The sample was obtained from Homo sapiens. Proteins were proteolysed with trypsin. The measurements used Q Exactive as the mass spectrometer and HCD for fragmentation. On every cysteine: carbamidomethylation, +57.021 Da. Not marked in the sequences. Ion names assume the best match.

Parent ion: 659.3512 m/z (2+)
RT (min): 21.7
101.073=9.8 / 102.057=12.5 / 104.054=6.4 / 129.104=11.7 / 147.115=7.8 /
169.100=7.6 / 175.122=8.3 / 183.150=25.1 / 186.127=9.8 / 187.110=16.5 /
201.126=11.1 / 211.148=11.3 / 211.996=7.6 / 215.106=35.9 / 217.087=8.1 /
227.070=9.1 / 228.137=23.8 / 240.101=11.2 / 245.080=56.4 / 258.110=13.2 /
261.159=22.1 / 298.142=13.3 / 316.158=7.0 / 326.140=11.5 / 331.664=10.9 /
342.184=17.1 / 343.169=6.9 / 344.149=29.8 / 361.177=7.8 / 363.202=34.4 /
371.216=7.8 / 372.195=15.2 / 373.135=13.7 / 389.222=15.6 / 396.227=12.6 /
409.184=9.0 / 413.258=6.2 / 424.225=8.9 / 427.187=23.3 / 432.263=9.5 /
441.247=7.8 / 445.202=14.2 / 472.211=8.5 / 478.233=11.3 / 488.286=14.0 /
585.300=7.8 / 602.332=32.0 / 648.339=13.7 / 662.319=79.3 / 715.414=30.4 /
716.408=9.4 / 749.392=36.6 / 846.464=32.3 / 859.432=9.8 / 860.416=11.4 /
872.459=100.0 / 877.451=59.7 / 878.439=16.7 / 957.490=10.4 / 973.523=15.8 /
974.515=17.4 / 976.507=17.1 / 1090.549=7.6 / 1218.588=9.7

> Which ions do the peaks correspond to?
101.07 is Q immonium, 102.06 is E immonium, 175.12 is y1, 228.14 is b3, 316.16 is y6-17(2+), 342.18 is b4, 413.26 is a5, 424.23 is b5-17, 432.26 is y4, 441.25 is b5, 602.33 is y11(2+), 648.34 is y6, 749.39 is y7, 859.43 is y8-18, 860.42 is y8-17, 877.45 is y8, 976.51 is y9, 1090.55 is y10

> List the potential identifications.
GGLNVQTSESGLR (99%)

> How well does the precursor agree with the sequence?
The m/z calculates to 659.3415, so the error is +14.7 ppm.

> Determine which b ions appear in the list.
b3, b4 and b5.